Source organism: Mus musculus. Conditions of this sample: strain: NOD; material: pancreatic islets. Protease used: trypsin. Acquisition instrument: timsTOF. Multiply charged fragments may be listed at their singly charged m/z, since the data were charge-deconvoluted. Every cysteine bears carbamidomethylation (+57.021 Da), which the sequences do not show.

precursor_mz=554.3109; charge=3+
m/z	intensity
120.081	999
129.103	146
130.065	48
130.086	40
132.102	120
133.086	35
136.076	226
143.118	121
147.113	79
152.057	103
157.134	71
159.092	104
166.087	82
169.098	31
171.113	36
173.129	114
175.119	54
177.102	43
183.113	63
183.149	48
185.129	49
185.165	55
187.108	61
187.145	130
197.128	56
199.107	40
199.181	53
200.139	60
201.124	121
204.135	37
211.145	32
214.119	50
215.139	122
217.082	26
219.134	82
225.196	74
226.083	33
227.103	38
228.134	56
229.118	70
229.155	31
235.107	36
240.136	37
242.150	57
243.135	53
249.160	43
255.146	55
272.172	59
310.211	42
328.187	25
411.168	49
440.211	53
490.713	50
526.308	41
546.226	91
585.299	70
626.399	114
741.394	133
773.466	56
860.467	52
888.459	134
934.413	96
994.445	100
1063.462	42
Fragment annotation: 120.081 is F immonium; 175.119 is y1+; 242.150 is internal AGL; 255.146 is y2-NH3+; 272.172 is y2+; 585.299 is b5+; 626.399 is y6+; 741.394 is b7+; 773.466 is y7+; 860.467 is a8+; 888.459 is b8+
Top hit: REEGIVGFFAGLIPR
Assignment confidence: fairly high
Competing matches: none found
Molecular formula: C77H121N21O20 | Precursor error: +0.7 ppm | Intensity explained: 33% | Bond coverage: 6 of 14 | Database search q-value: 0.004 | Protein: Mitochondrial carrier homolog 2 (Mtch2, Q791V5) | Termini: one end was not made by the enzyme | Stretches of unproven order: R1-I5, V6-G7, A10-I13